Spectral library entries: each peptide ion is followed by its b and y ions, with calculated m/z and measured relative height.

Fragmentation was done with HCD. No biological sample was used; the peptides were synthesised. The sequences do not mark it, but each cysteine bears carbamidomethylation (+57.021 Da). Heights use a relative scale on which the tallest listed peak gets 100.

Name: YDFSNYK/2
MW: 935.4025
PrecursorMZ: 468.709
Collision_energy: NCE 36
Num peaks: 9
147.113 40 y1
279.098 36 b2
310.176 100 y2
424.219 39 y3
426.166 1 b3
511.251 71 y4
627.241 10 b5
658.320 64 y5
773.346 46 y6

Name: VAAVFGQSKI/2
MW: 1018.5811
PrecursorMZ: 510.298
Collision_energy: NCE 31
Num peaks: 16
132.102 5 y1
171.113 93 b2
242.150 81 b3
260.197 8 y2
340.192 4 y6^2+
341.218 14 b4
347.229 10 y3
389.727 2 y7^2+
475.287 5 y4
488.287 3 b5
532.309 38 y5
679.377 100 y6
760.399 4 b8
778.446 34 y7
849.483 87 y8
920.520 33 y9

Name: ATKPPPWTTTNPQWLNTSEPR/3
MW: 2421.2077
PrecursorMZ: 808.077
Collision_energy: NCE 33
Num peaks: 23
173.092 5 b2
175.119 11 y1
272.172 87 y2
301.187 5 b3
398.240 6 b4
401.214 7 y3
488.246 18 y4
589.294 29 y5
614.309 18 y10^2+
703.337 82 y6
772.379 3 y13^2+
778.425 5 b7
816.421 79 y7
879.472 3 b8
964.469 6 y16^2+
1002.500 100 y8
1012.995 8 y17^2+
1081.568 3 b10
1130.559 14 y9
1195.611 24 b11
1227.612 51 y10
1341.655 7 y11
1420.722 4 b13

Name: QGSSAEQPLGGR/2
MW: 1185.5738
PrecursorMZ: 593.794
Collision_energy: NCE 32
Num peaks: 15
175.119 3 y1
186.087 11 b2
232.140 4 y2
273.119 6 b3
289.162 22 y3
402.246 5 y4
431.188 1 b5
499.299 100 y5
560.231 2 b6
627.357 28 y6
756.400 27 y7
827.437 13 y8
914.469 13 y9
1001.501 13 y10
1058.522 8 y11

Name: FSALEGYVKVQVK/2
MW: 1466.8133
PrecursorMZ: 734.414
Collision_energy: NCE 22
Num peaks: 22
147.113 24 y1
246.181 19 y2
306.145 28 b3
374.240 7 y3
419.229 19 b4
473.308 22 y4
525.303 21 y9^2+
548.271 22 b5
581.845 25 y10^2+
601.403 37 y5
617.364 70 y11^2+
660.880 25 y12^2+
661.361 11 b12^2+
700.472 12 y6
863.535 9 y7
867.425 20 b8
920.556 100 y8
1049.599 71 y9
1094.588 12 b10
1162.683 9 y10
1222.647 21 b11
1321.715 21 b12